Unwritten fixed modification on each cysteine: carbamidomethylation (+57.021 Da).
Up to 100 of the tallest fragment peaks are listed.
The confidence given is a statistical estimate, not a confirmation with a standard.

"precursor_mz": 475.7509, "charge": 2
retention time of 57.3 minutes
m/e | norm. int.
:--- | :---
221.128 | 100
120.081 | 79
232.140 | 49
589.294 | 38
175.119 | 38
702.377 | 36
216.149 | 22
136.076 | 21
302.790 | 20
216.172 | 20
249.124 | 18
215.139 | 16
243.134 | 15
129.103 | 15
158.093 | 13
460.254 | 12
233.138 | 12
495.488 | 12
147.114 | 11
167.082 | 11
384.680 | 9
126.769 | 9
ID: TFIEIDGR [0.99]
Modifications: none | Chemical formula: C42H67N11O14 | Calculated monoisotopic mass: 949.4869 Da | Mass error: +0.4 ppm | Intensity explained: 72% | Bonds covered: 5 of 7 | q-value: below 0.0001 | Source protein: Biotin carboxylase (PMI3559, B4EWF1) | Precursor neutral mass: 949.487 Da | Order not shown by the fragments: T1-F2, I5-D6
Fragment ions: 221.128 -> a2; 120.081 -> imm(F); 232.140 -> y2; 589.294 -> y5; 175.119 -> y1; 702.377 -> y6; 249.124 -> b2; 215.139 -> internal IE-CO; 243.134 -> internal IE; 158.093 -> y1-NH3; 460.254 -> y4

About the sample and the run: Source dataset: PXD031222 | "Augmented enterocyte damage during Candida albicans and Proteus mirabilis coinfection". The study's record names Candida albicans and Proteus mirabilis HI4320. The sample: strain: HI4320; medium: KBM cell culture medium; treatment: none (unconditioned medium); time: 5 h. Protease used: trypsin. The instrument was Q Exactive HF.